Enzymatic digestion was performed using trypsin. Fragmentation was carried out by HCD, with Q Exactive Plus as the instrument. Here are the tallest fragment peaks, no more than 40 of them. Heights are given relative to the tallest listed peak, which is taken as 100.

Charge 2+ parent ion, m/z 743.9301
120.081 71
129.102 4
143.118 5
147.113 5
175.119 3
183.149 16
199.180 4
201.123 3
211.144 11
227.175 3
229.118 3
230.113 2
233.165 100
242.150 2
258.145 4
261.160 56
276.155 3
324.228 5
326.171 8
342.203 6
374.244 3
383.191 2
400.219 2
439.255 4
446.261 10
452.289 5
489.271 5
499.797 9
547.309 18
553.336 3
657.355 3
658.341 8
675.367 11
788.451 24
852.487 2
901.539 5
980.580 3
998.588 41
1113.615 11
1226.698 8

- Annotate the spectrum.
  a2 at 233.165, imm. F at 120.081, b2 at 261.160, y9 at 998.588, y7 at 788.451, y5 at 547.309, int. PI-28 at 183.149, y10 at 1113.615, int. PI at 211.144, y6 at 675.367, y4 at 446.261, y9^2 at 499.797, y6-17 at 658.341, y11 at 1226.698, int. LDP at 326.171, int. LLD at 342.203, y8 at 901.539, int. PIL at 324.228, int. PILQ at 452.289, b4 at 489.271, y1 at 147.113, int. LLDP at 439.255, int. LL-28 at 199.180, y1-18 at 129.102, y2-18 at 258.145, int. LL at 227.175, y6-18 at 657.355, y2 at 276.155, int. LD-28 at 201.123, int. LD at 229.118, y9-18 at 980.580, b3 at 374.244, int. PILQT at 553.336, int. QT at 230.113, int. LQ at 242.150, int. LQTG at 400.219

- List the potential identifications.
  FLLDPILQTGLEK (prob. 99%)

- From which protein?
  Glutamate synthase large subunit (A1353_22140, A0A177LYP6, Methylomonas methanica), residues 476 to 488; the same sequence is also encoded elsewhere (other genes: 5).